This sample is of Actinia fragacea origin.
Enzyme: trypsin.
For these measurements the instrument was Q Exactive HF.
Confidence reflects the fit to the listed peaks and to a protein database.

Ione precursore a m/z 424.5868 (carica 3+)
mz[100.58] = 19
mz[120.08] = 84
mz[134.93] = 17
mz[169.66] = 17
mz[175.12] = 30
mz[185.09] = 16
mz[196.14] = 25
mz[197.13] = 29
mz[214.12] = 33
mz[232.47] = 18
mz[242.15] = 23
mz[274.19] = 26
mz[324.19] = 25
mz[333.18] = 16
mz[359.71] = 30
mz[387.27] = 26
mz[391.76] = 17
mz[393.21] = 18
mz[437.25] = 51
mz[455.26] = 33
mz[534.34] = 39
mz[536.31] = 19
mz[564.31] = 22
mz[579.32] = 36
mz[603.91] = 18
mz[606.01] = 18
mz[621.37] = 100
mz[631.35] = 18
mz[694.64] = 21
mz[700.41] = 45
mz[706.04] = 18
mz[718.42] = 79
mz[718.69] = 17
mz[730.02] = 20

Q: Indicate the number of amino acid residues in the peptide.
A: It has 11 residues.

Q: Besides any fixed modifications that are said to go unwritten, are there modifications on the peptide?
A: None.

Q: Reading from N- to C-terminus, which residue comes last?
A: That is arginine (R).

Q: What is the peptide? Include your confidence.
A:
* QLVNVPSFIVR [high]

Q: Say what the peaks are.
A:
120.08	immonium F
175.12	y1
185.09	PS internal
197.13	VP internal
214.12	VN internal
242.15	b2
274.19	y2
324.19	b3-NH3
359.71	y6²⁺
387.27	y3
437.25	b4-H2O
455.26	b4
534.34	y4
536.31	b5-H2O
621.37	y5
700.41	y6-H2O
718.42	y6

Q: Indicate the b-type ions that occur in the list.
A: b2 and b4.

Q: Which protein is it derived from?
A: Small ribosomal subunit protein uS4 (LOC116298880, A0A6P8I5V0, Actinia tenebrosa), residues 137 to 147.

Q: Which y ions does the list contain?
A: y1, y2, y3, y4, y5 and y6.

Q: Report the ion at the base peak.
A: mz=621.37; ion=y5; description=the last 5 residues (SFIVR), charge 1+